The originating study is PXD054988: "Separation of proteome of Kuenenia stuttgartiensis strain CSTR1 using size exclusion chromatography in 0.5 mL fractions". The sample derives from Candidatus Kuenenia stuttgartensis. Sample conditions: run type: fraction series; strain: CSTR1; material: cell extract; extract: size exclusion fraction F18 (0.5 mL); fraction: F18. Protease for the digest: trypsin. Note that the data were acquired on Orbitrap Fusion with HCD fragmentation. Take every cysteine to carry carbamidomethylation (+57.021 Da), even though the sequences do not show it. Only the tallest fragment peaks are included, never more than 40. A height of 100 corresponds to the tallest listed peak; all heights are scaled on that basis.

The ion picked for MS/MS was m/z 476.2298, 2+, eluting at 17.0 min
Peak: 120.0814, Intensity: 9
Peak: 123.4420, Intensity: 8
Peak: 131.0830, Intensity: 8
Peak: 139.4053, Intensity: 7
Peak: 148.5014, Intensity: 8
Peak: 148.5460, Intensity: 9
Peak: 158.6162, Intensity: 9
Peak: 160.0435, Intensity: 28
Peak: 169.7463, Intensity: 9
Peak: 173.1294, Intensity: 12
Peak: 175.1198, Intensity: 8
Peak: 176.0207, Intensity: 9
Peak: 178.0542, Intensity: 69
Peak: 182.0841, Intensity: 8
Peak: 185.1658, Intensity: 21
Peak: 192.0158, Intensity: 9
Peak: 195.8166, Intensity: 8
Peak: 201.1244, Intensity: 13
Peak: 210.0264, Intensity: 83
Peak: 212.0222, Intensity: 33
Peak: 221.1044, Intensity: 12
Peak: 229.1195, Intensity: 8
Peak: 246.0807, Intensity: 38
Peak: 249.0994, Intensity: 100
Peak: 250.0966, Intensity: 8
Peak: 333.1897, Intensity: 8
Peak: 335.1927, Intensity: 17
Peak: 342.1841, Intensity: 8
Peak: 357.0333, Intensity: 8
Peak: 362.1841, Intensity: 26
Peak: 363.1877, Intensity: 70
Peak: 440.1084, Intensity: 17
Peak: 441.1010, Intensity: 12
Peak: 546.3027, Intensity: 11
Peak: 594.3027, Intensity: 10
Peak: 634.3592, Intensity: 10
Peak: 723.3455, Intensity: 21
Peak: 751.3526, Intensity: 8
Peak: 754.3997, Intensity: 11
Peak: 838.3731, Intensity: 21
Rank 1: LDENFGTR
Match confidence: probable, 90%
Modified residues: none; Monoisotopic mass: 950.4458 Da; Precursor mass error: -0.7 ppm; Share of listed intensity explained: 12%; Bond coverage: 5 of 7; Species: Kuenenia stuttgartiensis; Measured neutral mass: 950.445 Da
Fragment matches:
Peak: 120.0814, Intensity: 9 = imm. F
Peak: 123.4420, Intensity: 8 = none
Peak: 131.0830, Intensity: 8 = none
Peak: 139.4053, Intensity: 7 = none
Peak: 148.5014, Intensity: 8 = none
Peak: 148.5460, Intensity: 9 = none
Peak: 158.6162, Intensity: 9 = none
Peak: 160.0435, Intensity: 28 = none
Peak: 169.7463, Intensity: 9 = none
Peak: 173.1294, Intensity: 12 = none
Peak: 175.1198, Intensity: 8 = y1
Peak: 176.0207, Intensity: 9 = none
Peak: 178.0542, Intensity: 69 = none
Peak: 182.0841, Intensity: 8 = none
Peak: 185.1658, Intensity: 21 = none
Peak: 192.0158, Intensity: 9 = none
Peak: 195.8166, Intensity: 8 = none
Peak: 201.1244, Intensity: 13 = a2
Peak: 210.0264, Intensity: 83 = none
Peak: 212.0222, Intensity: 33 = none
Peak: 221.1044, Intensity: 12 = none
Peak: 229.1195, Intensity: 8 = b2
Peak: 246.0807, Intensity: 38 = none
Peak: 249.0994, Intensity: 100 = none
Peak: 250.0966, Intensity: 8 = none
Peak: 333.1897, Intensity: 8 = y3
Peak: 335.1927, Intensity: 17 = none
Peak: 342.1841, Intensity: 8 = none
Peak: 357.0333, Intensity: 8 = none
Peak: 362.1841, Intensity: 26 = none
Peak: 363.1877, Intensity: 70 = none
Peak: 440.1084, Intensity: 17 = none
Peak: 441.1010, Intensity: 12 = none
Peak: 546.3027, Intensity: 11 = none
Peak: 594.3027, Intensity: 10 = y5
Peak: 634.3592, Intensity: 10 = none
Peak: 723.3455, Intensity: 21 = y6
Peak: 751.3526, Intensity: 8 = none
Peak: 754.3997, Intensity: 11 = none
Peak: 838.3731, Intensity: 21 = y7